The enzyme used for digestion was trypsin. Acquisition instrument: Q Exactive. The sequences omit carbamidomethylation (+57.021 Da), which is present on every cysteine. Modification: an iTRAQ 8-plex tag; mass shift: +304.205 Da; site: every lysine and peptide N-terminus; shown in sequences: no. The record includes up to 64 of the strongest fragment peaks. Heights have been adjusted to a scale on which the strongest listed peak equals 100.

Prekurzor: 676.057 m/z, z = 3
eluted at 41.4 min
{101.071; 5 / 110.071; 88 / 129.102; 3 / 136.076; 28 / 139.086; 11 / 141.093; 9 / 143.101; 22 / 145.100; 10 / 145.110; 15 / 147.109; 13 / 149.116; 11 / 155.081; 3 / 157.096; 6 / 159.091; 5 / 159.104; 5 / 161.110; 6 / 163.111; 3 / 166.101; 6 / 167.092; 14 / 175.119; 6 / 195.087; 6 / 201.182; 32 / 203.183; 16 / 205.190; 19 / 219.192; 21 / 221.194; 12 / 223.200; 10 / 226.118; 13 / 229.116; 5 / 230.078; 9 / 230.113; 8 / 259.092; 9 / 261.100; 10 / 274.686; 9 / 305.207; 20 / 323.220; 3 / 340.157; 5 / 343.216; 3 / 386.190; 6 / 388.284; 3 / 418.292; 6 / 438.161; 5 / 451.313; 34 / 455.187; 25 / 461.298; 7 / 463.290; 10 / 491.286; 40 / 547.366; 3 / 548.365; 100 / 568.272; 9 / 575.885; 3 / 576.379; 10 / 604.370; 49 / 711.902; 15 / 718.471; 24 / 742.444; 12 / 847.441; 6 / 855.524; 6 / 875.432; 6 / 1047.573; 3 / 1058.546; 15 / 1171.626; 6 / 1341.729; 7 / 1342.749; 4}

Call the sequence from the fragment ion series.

In neutral form, the 3+ precursor at m/z 676.057 has a mass of 2025.149 Da.

y ladder (C-terminus first), start = water + proton (19.018):
y1 451.313: +432.295 = K(+304.21)
y2 548.365: +97.052 = P
y4 742.444: +194.079 = perhaps G + H (order unknown)
y5 855.524: +113.080 = L/I
MH+ minus the last y ion: 1170.63 = a stretch that the mass alone does not identify

b-ion ladder, read starting at the N-terminus, from a single proton (1.007):
b1 491.286: +490.279 = W with the terminal +304.21
b2 604.370: +113.084 = L/I
b? 1058.546: +454.176 = a stretch that the mass alone does not identify
b? 1171.626: +113.080 = L/I
b? 1341.729: +170.103 = perhaps A + V, or G + L/I (order unknown)
From: last b ion; to: whole peptide (MH+ - H2O); difference: 666.42 = a stretch that the mass alone does not identify

From b 1341.729, y 742.444 and the neutral mass: 57.01 = G
From b 1341.729, y 548.365 and the neutral mass: 137.07 = H

Together the steps give WL[454.176 Da]LLGHPK, with each open stretch written as its mass. L stands for leucine or isoleucine, which have the same mass.

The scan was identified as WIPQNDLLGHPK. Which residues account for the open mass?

454.176: PQND, 454.181 by calculation
The whole peptide comes to 2025.162 Da, against 2025.149 measured.

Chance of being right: 0.90
Other possibilities: WLPQNDLLGHPK 0.10
Fragment matches for the leading candidate: 548.365 -> y2; 110.071 -> immonium H; 604.370 -> b2; 491.286 -> b1; 451.313 -> y1; 455.187 -> int PQND; 305.207 -> tag ion; 711.902 -> y10²⁺; 1058.546 -> b6; 167.092 -> int GH-CO; 742.444 -> y4; 463.290 -> a1; 576.379 -> a2; 274.686 -> y2²⁺; 1341.729 -> b9; 855.524 -> y5; 1171.626 -> b7; 195.087 -> int GH; 101.071 -> immonium Q; 159.091 -> immonium W; 229.116 -> int DL; 340.157 -> int PQN; 343.216 -> y3²⁺